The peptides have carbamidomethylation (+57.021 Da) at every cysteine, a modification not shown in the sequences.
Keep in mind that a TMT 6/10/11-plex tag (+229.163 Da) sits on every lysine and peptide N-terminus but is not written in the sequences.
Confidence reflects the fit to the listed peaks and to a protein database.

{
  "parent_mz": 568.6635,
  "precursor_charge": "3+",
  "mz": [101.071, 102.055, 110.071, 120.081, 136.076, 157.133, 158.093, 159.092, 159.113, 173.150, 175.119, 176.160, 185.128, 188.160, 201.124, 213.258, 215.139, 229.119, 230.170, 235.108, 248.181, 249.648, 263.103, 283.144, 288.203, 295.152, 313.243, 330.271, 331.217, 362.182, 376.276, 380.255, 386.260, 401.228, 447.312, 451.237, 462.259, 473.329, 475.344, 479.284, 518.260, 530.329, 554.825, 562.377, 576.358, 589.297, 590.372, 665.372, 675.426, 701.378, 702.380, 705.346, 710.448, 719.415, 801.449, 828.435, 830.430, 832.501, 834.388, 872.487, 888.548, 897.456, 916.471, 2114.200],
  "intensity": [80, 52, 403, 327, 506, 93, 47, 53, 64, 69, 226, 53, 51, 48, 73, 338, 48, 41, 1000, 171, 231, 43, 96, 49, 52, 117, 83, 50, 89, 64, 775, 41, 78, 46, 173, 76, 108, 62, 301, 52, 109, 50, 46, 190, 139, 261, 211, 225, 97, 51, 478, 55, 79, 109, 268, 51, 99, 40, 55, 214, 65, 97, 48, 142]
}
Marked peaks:
- 230.170: cleaved tag
- 376.276: y1
- 702.380: b4
- 475.344: y2
- 801.449: b5
- 589.297: b3
- 665.372: y10-NH3 2+
- 872.487: b6
- 590.372: y3
- 719.415: y4
- 518.260: b2
- 101.071: immonium Q
- 102.055: immonium E
- 832.501: y5
Candidates:
  QCALVALEDVK (confident)
Modified residues: only the fixed ones | Formula: C69[13C]8H132N16[15N]2O22S | Calculated mass: 1702.9693 Da | Matched intensity: 43% | Backbone bonds with an ion: 9 of 10 | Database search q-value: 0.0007 | Neutral mass: 1702.969 Da | Order not shown by the fragments: Q1-C2

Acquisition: Derived from Homo sapiens. Protease used: trypsin. Which instrument? Q Exactive HF-X. Charge deconvolution was applied to those fragments whose charge was readable.